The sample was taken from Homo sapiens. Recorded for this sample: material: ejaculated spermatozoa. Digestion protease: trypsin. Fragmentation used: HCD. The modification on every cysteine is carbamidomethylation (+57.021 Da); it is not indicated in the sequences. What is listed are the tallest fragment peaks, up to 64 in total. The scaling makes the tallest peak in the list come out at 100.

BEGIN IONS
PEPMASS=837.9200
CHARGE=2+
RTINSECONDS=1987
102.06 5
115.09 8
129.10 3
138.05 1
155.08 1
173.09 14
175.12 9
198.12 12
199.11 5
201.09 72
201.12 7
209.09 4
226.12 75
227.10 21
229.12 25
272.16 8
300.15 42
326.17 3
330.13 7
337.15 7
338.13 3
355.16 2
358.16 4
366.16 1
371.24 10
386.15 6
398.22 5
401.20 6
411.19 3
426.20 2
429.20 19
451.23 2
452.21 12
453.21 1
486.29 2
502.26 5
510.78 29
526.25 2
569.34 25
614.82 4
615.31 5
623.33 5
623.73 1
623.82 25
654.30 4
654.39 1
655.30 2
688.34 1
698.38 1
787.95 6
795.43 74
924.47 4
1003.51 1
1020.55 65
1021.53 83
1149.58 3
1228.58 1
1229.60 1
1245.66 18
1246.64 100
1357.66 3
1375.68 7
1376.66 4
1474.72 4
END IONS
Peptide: AEVEPQ[Deamidated]PQPEPTPVR, fair; or AEVEPQPQ[Deamidated]PEPTPVR, speculative
Neutral mass: 1673.825 Da
Assignments for the leading candidate: 102.06 -> imm(E), 173.09 -> a2, 175.12 -> y1, 198.12 -> PQ-CO internal, 199.11 -> PT internal, 201.09 -> b2, 201.12 -> EV-CO internal, 209.09 -> EP-H2O internal, 226.12 -> PQ internal, 227.10 -> EP internal, 229.12 -> EV internal, 272.16 -> a3, 300.15 -> b3, 326.17 -> VEP internal, 355.16 -> Q[Deamidated]PQ internal, 358.16 -> EVE internal, 371.24 -> y3, 398.22 -> y7++, 401.20 -> a4, 411.19 -> b4-H2O, 429.20 -> b4, 452.21 -> PQ[Deamidated]PQ internal, 502.26 -> y9-NH3++, 510.78 -> y9++, 526.25 -> b5, 569.34 -> y5, 614.82 -> y11-H2O++, 615.31 -> y11-NH3++, 623.82 -> y11++, 655.30 -> b6, 688.34 -> y12++, 698.38 -> y6, 795.43 -> y7, 1003.51 -> y9-NH3, 1020.55 -> y9, 1149.58 -> y10, 1229.60 -> y11-NH3, 1246.64 -> y11, 1357.66 -> y12-H2O, 1375.68 -> y12